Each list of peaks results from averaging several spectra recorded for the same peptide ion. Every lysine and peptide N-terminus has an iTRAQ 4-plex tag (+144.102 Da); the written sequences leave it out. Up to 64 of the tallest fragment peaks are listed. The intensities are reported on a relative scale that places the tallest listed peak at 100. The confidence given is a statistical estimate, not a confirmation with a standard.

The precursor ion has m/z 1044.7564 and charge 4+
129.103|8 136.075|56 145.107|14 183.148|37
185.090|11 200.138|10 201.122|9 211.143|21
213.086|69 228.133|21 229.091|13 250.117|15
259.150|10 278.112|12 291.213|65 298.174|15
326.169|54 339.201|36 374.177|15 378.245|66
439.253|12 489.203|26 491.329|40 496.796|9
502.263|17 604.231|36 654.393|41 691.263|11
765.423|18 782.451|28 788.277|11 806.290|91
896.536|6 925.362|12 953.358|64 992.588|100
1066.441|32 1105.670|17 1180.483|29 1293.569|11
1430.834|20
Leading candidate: NDDDSDFLNLNNQNGNNFSSVNYPDILPIQYLSK
Reliability: very high
Elemental formula: C177[13C]6H275N47[15N]2O63
Matched intensity: 98%
Bonds covered: 18 of 33
Residues whose order the peaks leave open: N11-Y23, P24-I26, P28-I29
Fragment assignments: Imm-Y 136.075, cleaved tag 145.107, int(LP-CO) 183.148, int(PD-CO) 185.090, int(LN-CO) 200.138, int(LS) 201.122, int(LP) 211.143, int(PD) 213.086, int(LN) 228.133, int(NN) 229.091, int(NY-CO) 250.117, b1 259.150, int(NY) 278.112, y1 291.213, int(PDI) 326.169, int(PIQ) 339.201, b2 374.177, y2 378.245, int(PDIL) 439.253, b3 489.203, y3 491.329, y7++ 496.796, int(PIQY) 502.263, b4 604.231, y4 654.393, b5 691.263, y5-NH3 765.423, y5 782.451, b6-H2O 788.277, b6 806.290, a7 925.362, b7 953.358, y7 992.588, b8 1066.441, y8 1105.670, b9 1180.483, b10 1293.569, y11 1430.834

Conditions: The origin of the sample is Plasmodium falciparum. Frag. method: HCD.